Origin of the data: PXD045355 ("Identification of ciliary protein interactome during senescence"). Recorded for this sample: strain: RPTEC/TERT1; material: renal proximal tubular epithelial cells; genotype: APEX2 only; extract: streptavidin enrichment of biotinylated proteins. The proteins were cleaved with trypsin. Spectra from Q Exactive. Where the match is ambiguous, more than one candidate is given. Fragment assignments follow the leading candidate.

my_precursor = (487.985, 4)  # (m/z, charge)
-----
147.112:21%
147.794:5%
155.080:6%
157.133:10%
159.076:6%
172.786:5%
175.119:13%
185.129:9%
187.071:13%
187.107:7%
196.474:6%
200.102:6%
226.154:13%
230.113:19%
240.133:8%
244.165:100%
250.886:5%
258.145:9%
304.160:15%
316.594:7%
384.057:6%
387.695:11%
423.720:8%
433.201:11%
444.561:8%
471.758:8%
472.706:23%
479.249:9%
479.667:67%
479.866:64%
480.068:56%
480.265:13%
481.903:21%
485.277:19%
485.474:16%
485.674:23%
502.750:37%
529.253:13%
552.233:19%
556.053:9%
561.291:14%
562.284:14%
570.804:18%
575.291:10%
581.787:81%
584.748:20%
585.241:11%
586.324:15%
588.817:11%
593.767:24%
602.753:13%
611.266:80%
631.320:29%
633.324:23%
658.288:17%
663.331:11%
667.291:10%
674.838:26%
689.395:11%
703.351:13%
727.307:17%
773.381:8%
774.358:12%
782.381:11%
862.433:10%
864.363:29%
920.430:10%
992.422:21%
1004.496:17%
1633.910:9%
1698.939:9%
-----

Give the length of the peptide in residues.
19 residues in total.

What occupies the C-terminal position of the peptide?
R, that is, arginine.

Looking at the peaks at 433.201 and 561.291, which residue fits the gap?
A gap of 128.090 fits lysine (K), residue mass 128.095.

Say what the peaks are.
175.12 -> y1; 304.16 -> y2; 433.20 -> y3; 561.29 -> y4; 689.40 -> y5; 1004.50 -> y8; 502.75 -> y8++; 581.79 -> y10++; 631.32 -> y11++; 674.84 -> y12++; 782.38 -> y14++; 200.10 -> b3; 773.38 -> y14-H2O++; 240.13 -> internal VSA-H2O; 258.15 -> internal VSA

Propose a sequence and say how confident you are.
GAAGENTSVSAGEEKKEER
Certainty: 99%

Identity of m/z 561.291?
Peak at m/z 561.291, assigned y4: the last 4 residues (KEER), charge 1+.

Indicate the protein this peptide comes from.
Testis-specific Y-encoded-like protein 5 (TSPYL5, Q86VY4), residues 171 to 189.

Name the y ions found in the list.
y1, y2, y3, y4, y5, y8, y10, y11, y12 and y14.